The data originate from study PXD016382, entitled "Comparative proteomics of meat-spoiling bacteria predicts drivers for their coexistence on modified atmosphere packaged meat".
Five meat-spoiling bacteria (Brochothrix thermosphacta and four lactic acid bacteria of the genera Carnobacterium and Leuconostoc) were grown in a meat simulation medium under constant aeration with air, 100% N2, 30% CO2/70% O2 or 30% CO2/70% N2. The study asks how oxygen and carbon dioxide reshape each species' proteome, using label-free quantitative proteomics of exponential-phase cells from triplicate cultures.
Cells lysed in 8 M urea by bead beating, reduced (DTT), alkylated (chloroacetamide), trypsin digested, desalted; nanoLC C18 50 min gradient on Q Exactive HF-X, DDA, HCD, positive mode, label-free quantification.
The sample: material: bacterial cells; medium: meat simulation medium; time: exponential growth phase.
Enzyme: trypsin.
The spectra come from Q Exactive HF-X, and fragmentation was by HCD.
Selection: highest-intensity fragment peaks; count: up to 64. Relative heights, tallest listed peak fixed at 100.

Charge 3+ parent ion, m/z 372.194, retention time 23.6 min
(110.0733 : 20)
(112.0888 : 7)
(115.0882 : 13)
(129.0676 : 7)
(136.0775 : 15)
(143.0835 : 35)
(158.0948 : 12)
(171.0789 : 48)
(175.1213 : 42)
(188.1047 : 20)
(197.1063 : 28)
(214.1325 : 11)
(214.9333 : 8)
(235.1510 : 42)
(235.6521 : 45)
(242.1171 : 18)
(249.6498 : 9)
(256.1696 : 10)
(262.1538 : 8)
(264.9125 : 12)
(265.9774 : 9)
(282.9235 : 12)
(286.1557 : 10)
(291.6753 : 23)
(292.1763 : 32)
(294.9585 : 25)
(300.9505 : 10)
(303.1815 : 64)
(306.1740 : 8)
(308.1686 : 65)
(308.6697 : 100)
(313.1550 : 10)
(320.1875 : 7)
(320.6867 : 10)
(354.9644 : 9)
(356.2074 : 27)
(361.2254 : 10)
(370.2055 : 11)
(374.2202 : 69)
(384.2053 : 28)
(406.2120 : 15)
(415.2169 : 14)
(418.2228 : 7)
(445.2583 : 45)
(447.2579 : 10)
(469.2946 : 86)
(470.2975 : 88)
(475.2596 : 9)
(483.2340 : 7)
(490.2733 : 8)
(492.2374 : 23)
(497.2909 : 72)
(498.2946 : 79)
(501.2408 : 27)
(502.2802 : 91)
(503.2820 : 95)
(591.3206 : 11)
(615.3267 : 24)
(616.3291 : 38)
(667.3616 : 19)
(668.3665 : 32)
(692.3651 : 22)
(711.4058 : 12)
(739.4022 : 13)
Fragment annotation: 110.0733 [imm H], 112.0888 [imm R-NH3], 158.0948 [y(1)-NH3+], 175.1213 [y(1)+], 313.1550 [b(6)++], 361.2254 [y(3)+], 406.2120 [y(7)-H2O++], 415.2169 [y(7)++], 490.2733 [y(4)+], 492.2374 [y(9)-H2O++], 501.2408 [y(9)++], 591.3206 [y(5)+], 692.3651 [y(6)+]
Possible identities:
  LGDHTTESVR | very likely, 90%
Modified residues: none; Calculated mass: 1113.5415 Da; Share of listed intensity explained: 12%; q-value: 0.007; Organism: Carnobacterium maltaromaticum; Observed mass: 1113.560 Da